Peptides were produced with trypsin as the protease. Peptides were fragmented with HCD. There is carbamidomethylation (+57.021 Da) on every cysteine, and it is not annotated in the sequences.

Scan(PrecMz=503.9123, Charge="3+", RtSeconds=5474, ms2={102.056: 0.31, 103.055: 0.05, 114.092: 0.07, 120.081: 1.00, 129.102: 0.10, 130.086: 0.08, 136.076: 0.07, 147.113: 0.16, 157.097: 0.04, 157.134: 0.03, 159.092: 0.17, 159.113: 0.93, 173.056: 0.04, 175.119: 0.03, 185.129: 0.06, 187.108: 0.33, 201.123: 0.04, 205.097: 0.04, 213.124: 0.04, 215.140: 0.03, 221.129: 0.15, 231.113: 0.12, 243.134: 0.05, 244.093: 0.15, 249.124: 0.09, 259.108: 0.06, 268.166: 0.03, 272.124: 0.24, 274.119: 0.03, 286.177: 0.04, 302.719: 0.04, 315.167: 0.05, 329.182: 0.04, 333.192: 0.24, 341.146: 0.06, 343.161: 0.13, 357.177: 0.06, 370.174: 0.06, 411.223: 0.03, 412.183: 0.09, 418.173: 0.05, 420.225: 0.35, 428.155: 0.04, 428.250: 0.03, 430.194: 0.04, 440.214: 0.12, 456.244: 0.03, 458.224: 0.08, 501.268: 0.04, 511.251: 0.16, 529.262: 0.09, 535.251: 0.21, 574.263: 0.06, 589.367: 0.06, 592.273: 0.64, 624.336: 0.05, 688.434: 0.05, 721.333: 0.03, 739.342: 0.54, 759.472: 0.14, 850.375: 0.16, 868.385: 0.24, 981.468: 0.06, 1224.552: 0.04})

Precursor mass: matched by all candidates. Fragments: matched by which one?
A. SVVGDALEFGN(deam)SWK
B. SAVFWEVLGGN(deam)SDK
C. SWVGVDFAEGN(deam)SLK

A fits best. Matching b and y ions: 14 for A, 1 for B and 3 for C.

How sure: 0.99
Peaks accounted for:
Imm-E 102.056
Imm-F 120.081
y1-H2O 129.102
y1-NH3 130.086
y1 147.113
internal VG 157.097
internal AL-CO 157.134
Imm-W 159.092
a2 159.113
internal GD 173.056
internal AL 185.129
b2 187.108
internal FG 205.097
internal LE-CO 215.140
internal LE 243.134
internal GDA 244.093
b3-H2O 268.166
internal VGD 272.124
internal SW 274.119
b3 286.177
y2 333.192
internal VGDA 343.161
internal GDAL 357.177
y6(2+) 370.174
y3 420.225
b5-H2O 440.214
b5 458.224
a6 501.268
b6-H2O 511.251
b6 529.262
y4 535.251
y5-H2O 574.263
y5 592.273
b7-H2O 624.336
y6-H2O 721.333
y6 739.342
y7-H2O 850.375
y7 868.385
y8 981.468
y11 1224.552